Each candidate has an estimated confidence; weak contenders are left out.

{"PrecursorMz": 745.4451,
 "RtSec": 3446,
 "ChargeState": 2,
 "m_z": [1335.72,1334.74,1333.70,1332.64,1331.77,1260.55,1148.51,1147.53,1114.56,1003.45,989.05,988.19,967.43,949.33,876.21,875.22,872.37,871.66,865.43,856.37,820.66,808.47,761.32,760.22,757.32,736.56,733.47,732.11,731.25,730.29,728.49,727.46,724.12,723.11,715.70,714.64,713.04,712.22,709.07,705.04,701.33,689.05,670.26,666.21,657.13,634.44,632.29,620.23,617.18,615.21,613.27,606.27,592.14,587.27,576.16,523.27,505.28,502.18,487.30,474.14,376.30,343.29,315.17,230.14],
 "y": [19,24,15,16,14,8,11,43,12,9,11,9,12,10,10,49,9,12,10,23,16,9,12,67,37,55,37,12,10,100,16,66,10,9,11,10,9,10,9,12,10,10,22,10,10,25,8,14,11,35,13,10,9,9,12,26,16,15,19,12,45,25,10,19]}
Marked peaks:
a1: 315.17
b1: 343.29
y1: 376.30
b3: 487.30
y2-18: 505.28
y2: 523.27
b4: 634.44
y3: 670.26
b5: 733.47
p-18(2+): 736.56
y4: 757.32
b6: 820.66
y5: 856.37
b7: 967.43
y6: 1003.45
b8: 1114.56
y8: 1147.53
y8 13C: 1148.51
Peptide call: [+229.1629]-IGSFVSFFK[+229.1629] (0.99)
Matched intensity: 36%; Bond coverage: 7 of 8; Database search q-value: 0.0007; Taxon: Homo sapiens; Neutral mass: 1488.876 Da; Order taken from the database: G2-S3

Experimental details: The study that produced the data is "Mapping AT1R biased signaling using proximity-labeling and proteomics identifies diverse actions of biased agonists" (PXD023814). The sample was sourced from Homo sapiens. Doxycycline-induced AT1R-APEX cells, biotin-phenol/H2O2 labeling, TCA precipitation, streptavidin enrichment, LysC/trypsin on-bead digestion, SL-TMT labeling and pooling, Sep-Pak C18; Orbitrap Fusion / Fusion Lumos LC-MS/MS. Experimental condition: material: cells (streptavidin-enriched proximity-labeled proteins); genotype: doxycycline-inducible AT1R-APEX overexpression; extract: biotin-streptavidin enrichment; method: TMT multiplexed labeling, Orbitrap. Proteolytic enzyme: trypsin. Fragment ions were generated by CID. Expect fragment mass errors of up to 0.5 m/z.